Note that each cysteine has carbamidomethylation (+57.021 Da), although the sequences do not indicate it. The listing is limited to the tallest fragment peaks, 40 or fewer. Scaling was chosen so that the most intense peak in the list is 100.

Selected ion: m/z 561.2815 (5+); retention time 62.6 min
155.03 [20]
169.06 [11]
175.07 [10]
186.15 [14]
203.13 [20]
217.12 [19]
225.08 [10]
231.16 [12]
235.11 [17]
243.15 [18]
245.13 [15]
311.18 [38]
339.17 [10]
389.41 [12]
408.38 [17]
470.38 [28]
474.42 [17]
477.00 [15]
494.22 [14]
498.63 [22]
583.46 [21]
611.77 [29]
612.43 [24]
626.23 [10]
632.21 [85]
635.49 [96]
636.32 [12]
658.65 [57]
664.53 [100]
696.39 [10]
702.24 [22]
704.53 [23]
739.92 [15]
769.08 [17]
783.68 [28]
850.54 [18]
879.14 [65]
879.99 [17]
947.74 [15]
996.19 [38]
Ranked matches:
1. ANGLVMLLPHGYEGQGPEHSSARPER | 99%
Elemental formula: C120H188N38O38S
Monoisotopic mass: 2801.3667 Da
Precursor mass error: +1.6 ppm
Intensity explained: 55%
Bonds covered: 14 of 25
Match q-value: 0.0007
Order taken from the database: A1-N2, L4-V5, G14-Q15, P17-E25
Interpreted peaks:
155.03 [20] [?]
169.06 [11] [b2-NH3]
175.07 [10] [y1]
186.15 [14] [b2]
203.13 [20] [?]
217.12 [19] [?]
225.08 [10] [b3-H2O]
231.16 [12] [?]
235.11 [17] [?]
243.15 [18] [b3]
245.13 [15] [?]
311.18 [38] [?]
339.17 [10] [b4-NH3]
389.41 [12] [?]
408.38 [17] [?]
470.38 [28] [y8(2+) or y13(3+)]
474.42 [17] [?]
477.00 [15] [?]
494.22 [14] [?]
498.63 [22] [?]
583.46 [21] [y10(2+)]
611.77 [29] [y11(2+)]
612.43 [24] [?]
626.23 [10] [?]
632.21 [85] [y17(3+)]
635.49 [96] [?]
636.32 [12] [?]
658.65 [57] [?]
664.53 [100] [y18(3+)]
696.39 [10] [?]
702.24 [22] [y19(3+)]
704.53 [23] [y13(2+)]
739.92 [15] [y20(3+)]
769.08 [17] [y14(2+)]
783.68 [28] [y21(3+)]
850.54 [18] [y15(2+)]
879.14 [65] [y16(2+)]
879.99 [17] [?]
947.74 [15] [y17(2+)]
996.19 [38] [y18(2+)]

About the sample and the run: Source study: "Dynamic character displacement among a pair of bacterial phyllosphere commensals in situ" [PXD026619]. Species listed for the study: Rhizobium sp. Leaf68 and Sphingomonas sp. Leaf257. The protease used was trypsin. Which instrument and fragmentation? Orbitrap Fusion and HCD. Fragments were measured at unit resolution, so match them within 0.5 m/z.